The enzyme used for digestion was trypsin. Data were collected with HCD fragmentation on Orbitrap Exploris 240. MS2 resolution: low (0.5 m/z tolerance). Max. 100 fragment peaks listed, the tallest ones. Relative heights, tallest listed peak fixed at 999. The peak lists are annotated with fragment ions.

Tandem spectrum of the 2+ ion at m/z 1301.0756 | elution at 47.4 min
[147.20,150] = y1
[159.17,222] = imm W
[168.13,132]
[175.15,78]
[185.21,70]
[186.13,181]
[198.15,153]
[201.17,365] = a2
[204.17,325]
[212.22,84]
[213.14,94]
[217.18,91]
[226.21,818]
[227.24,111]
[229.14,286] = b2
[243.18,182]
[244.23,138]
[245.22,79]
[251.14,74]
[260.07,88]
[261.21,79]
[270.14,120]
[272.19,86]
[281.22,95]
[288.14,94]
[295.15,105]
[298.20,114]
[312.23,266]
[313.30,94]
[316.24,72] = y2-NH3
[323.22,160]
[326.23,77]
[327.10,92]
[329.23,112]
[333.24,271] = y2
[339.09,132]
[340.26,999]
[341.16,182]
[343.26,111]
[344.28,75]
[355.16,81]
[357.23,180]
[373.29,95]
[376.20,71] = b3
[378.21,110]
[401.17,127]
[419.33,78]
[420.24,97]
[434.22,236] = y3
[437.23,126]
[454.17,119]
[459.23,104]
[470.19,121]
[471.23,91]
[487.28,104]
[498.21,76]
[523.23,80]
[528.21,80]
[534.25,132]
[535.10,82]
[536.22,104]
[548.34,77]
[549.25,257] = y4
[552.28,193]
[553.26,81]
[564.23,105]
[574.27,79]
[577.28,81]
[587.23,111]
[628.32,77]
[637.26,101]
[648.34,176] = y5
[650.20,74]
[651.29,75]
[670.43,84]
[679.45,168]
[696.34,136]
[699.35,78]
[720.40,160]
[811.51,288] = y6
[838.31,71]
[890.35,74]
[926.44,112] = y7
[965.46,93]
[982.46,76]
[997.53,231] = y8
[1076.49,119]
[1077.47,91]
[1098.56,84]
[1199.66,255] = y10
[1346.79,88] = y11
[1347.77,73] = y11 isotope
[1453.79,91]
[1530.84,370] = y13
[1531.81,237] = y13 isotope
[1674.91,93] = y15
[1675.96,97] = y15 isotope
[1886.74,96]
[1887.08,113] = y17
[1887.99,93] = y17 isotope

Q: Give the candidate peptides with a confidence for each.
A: DLFPQNPDGSPSFSDADYVDTWK (prob. 99%)

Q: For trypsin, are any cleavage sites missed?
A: None.